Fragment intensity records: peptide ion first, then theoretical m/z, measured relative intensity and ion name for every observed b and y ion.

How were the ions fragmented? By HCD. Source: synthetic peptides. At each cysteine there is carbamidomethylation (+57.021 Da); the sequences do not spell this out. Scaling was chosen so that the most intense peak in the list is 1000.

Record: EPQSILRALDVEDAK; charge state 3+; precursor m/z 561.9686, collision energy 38
147.113; 490 "y1"
218.150; 1000 "y2"
333.177; 270 "y3"
462.219; 140 "y4"
508.772; 100 "y9^2+"
561.288; 270 "y5"
565.314; 310 "y10^2+"
621.856; 110 "y11^2+"
665.372; 310 "y12^2+"
676.315; 170 "y6"
729.402; 90 "y13^2+"
789.399; 40 "y7"
860.436; 60 "y8"
1016.537; 10 "y9"

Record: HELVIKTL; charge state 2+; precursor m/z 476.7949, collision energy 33
132.102; 140 "y1"
233.150; 580 "y2"
267.109; 730 "b2"
360.724; 10 "b6^2+"
361.245; 210 "y3"
380.193; 330 "b3"
411.248; 460 "b7^2+"
474.329; 70 "y4"
479.261; 1000 "b4"
573.397; 30 "y5"
592.345; 600 "b5"
686.481; 70 "y6"
720.440; 140 "b6"
815.524; 50 "y7"

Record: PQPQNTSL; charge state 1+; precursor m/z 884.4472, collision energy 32
226.119; 560 "b2"
320.182; 20 "y3"
434.225; 60 "y4"
451.230; 60 "b4"
562.283; 40 "y5"
565.273; 50 "b5"
659.336; 1000 "y6"
666.321; 40 "b6"
753.353; 20 "b7"
787.394; 20 "y7"

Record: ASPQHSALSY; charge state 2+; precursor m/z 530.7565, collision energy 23
159.076; 150 "b2"
182.081; 320 "y1"
269.113; 570 "y2"
382.197; 40 "y3"
396.704; 50 "b8^2+"
440.220; 170 "b9^2+"
451.722; 1000 "y8^2+"
495.238; 50 "y9^2+"
521.247; 40 "b5"
608.279; 30 "b6"
677.325; 20 "y6"
679.316; 90 "b7"
792.400; 430 "b8"
879.432; 190 "b9"
902.437; 240 "y8"

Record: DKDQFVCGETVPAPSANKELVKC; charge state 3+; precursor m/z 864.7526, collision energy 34
179.048; 590 "y1"
244.129; 170 "b2"
307.143; 830 "y2"
359.156; 200 "b3"
367.179; 10 "b6^2+"
406.212; 130 "y3"
487.215; 170 "b4"
519.296; 70 "y4"
524.776; 80 "y9^2+"
540.227; 40 "b9^2+"
573.303; 1000 "y10^2+"
590.751; 90 "b10^2+"
608.821; 120 "y11^2+"
634.283; 240 "b5"
648.339; 140 "y5"
657.348; 330 "y12^2+"
706.882; 20 "y13^2+"
733.352; 440 "b6"
776.433; 100 "y6"
890.476; 120 "y7"
893.382; 170 "b7"
961.514; 90 "y8"
1048.546; 110 "y9"
1079.446; 130 "b9"
1145.598; 460 "y10"
1180.494; 180 "b10"
1216.635; 80 "y11"
1279.562; 100 "b11"
1313.688; 450 "y12"

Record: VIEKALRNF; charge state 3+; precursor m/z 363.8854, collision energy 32
166.086; 80 "y1"
213.160; 20 "b2"
280.129; 20 "y2"
374.727; 140 "y6^2+"
436.230; 150 "y3"
439.248; 30 "y7^2+"
495.790; 20 "y8^2+"
549.314; 300 "y4"
620.352; 1000 "y5"
748.446; 540 "y6"
877.489; 260 "y7"

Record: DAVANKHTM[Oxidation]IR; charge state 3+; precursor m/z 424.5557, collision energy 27
175.119; 90 "y1"
187.071; 360 "b2"
286.140; 90 "b3"
337.176; 60 "y5^2+"
401.224; 110 "y6^2+"
419.214; 60 "b8^2+"
435.238; 20 "y3"
458.245; 190 "y7^2+"
493.764; 1000 "y8^2+"
536.286; 140 "y4"
543.298; 620 "y9^2+"
578.816; 20 "y10^2+"
673.345; 210 "y5"